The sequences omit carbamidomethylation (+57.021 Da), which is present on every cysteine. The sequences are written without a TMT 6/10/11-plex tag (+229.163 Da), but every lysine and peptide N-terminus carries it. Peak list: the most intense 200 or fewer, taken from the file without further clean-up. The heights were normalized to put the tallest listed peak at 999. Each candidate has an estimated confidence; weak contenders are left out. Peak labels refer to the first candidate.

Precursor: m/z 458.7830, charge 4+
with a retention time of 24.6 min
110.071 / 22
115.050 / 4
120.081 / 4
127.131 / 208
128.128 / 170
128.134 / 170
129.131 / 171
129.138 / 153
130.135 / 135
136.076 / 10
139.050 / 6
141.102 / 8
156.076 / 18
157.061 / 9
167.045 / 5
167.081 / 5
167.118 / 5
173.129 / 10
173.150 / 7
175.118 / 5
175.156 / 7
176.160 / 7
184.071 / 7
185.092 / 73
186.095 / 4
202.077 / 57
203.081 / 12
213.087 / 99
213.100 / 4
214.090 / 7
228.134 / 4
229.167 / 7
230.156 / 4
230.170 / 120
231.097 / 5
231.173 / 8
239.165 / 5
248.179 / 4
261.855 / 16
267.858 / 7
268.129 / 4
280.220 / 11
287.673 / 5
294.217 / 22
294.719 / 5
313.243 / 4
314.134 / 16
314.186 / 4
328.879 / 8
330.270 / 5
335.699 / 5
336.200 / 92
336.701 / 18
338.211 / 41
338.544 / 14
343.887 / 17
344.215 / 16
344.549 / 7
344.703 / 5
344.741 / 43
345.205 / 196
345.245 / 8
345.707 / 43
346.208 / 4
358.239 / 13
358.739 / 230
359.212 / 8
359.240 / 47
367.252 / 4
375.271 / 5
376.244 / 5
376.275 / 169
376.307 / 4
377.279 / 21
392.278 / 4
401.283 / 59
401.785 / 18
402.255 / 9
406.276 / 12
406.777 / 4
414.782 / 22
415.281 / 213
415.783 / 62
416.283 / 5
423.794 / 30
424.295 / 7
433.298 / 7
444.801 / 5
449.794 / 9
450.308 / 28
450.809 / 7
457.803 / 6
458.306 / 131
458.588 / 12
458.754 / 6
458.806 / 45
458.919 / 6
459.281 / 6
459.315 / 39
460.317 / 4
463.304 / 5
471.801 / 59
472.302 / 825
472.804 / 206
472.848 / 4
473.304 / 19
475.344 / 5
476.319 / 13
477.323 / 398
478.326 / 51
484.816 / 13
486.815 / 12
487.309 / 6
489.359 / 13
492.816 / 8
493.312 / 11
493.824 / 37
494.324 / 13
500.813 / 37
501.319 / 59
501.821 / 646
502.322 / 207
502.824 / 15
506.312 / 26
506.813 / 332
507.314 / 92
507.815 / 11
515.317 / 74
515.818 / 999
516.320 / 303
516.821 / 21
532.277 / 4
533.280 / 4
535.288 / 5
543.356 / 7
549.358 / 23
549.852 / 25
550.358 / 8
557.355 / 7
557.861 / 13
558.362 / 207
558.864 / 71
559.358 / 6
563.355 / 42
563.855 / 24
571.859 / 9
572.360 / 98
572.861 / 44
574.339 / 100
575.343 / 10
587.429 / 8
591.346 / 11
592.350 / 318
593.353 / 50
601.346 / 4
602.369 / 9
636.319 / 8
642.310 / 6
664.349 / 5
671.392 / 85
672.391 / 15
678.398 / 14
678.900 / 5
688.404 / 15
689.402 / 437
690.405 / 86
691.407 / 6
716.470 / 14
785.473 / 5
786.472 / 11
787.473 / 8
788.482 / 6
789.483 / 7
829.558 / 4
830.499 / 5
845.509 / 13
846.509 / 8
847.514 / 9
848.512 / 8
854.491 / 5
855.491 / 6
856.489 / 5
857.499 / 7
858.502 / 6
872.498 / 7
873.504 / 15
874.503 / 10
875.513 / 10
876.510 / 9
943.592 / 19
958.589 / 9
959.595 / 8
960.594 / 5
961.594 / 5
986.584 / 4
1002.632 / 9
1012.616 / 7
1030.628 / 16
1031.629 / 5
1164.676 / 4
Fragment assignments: 376.275 y1, 477.323 y2, 239.165 y2^2+, 592.350 y3, 689.402 y4, 345.205 y4^2+, 587.429 b1, 294.217 b1^2+, 716.470 b2, 358.739 b2^2+, 829.558 b3, 415.281 b3^2+, 943.592 b4, 472.302 b4^2+, 1030.628 b5, 515.818 b5^2+, 572.360 b6^2+, 678.398 b8^2+, 459.315 y2-H2O, 574.339 y3-H2O, 287.673 y3-H2O^2+, 671.392 y4-H2O, 336.200 y4-H2O^2+, 872.498 y6-NH3, 406.276 b3-H2O^2+, 1012.616 b5-H2O, 506.813 b5-H2O^2+, 563.355 b6-H2O^2+, 1002.632 a5, 185.092 PD-CO internal, 213.087 PD internal, 228.134 IN internal, 314.134 PDT internal, 230.170 cleaved tag, 127.131 reporter, 128.128 reporter, 128.134 reporter, 129.131 reporter, 129.138 reporter, 130.135 reporter, 186.095 PD-CO internal isotope, 214.090 PD internal isotope, 231.173 cleaved tag isotope, 294.719 b1^2+ isotope, 336.701 y4-H2O^2+ isotope, 345.707 y4^2+ isotope, 346.208 y4^2+ 2nd isotope, 359.240 b2^2+ isotope, 377.279 y1 isotope, 406.777 b3-H2O^2+ isotope, 415.783 b3^2+ isotope, 416.283 b3^2+ 2nd isotope, 460.317 y2-H2O isotope, 472.804 b4^2+ isotope, 473.304 b4^2+ 2nd isotope, 478.326 y2 isotope, 507.314 b5-H2O^2+ isotope, 507.815 b5-H2O^2+ 2nd isotope, 516.320 b5^2+ isotope, 516.821 b5^2+ 2nd isotope, 563.855 b6-H2O^2+ isotope, 572.861 b6^2+ isotope, 575.343 y3-H2O isotope, 593.353 y3 isotope, 672.391 y4-H2O isotope, 678.900 b8^2+ isotope, 690.405 y4 isotope, 691.407 y4 2nd isotope, 1031.629 b5 isotope
Peptide call: KEINSIPDTK
How sure: about even
Also possible: KEINSLPDTK - about even
These differ only by I and L, which have the same mass.
Measured neutral mass: 1831.103 Da

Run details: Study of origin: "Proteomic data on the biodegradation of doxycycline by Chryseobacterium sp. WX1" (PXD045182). This one is from Chryseobacterium sp. P567. The sample was digested using trypsin. Acquisition: HCD on Orbitrap Exploris 480.